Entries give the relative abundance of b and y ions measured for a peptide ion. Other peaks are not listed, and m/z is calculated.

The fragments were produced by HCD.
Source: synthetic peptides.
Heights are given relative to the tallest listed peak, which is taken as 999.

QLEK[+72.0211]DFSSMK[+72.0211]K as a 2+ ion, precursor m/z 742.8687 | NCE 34
147.113	549	y1
242.150	237	b2
347.229	798	y2
371.193	184	b3
478.269	296	y3
557.776	85	y8^2
565.301	495	y4
652.333	611	y5
799.402	641	y6
914.429	999	y7
1114.545	539	y8
1138.509	150	b9
1243.588	426	y9

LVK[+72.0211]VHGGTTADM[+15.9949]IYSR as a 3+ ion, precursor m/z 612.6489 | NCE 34
175.119	576	y1
213.160	370	b2
262.151	370	y2
413.276	280	b3
425.214	999	y3
512.344	109	b4
538.298	690	y4
649.403	120	b5
662.801	415	y12^2
685.334	295	y5
800.361	316	y6
812.393	352	y14^2
861.928	185	y15^2
871.398	208	y7
1130.515	82	y10
1151.605	165	b11
1187.536	312	y11
1298.641	92	b12
1324.595	89	y12

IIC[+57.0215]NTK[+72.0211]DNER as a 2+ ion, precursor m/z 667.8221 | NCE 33
175.119	187	y1
227.175	330	b2
304.162	69	y2
367.177	13	y5^2
417.701	29	y6^2
418.204	411	y3
474.723	10	y7^2
533.231	422	y4
733.348	450	y5
834.395	609	y6
948.438	999	y7

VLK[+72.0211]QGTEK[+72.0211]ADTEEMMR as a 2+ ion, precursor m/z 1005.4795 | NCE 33
175.119	312	y1
213.160	126	b2
306.159	159	y2
413.276	527	b3
437.200	200	y3
566.242	185	y4
695.285	115	y5
796.333	501	y6
899.403	64	y14^2
911.360	388	y7
982.397	644	y8
1099.599	89	b9
1182.513	490	y9
1311.556	268	y10
1412.603	321	y11
1469.625	999	y12
1597.683	356	y13
1797.799	63	y14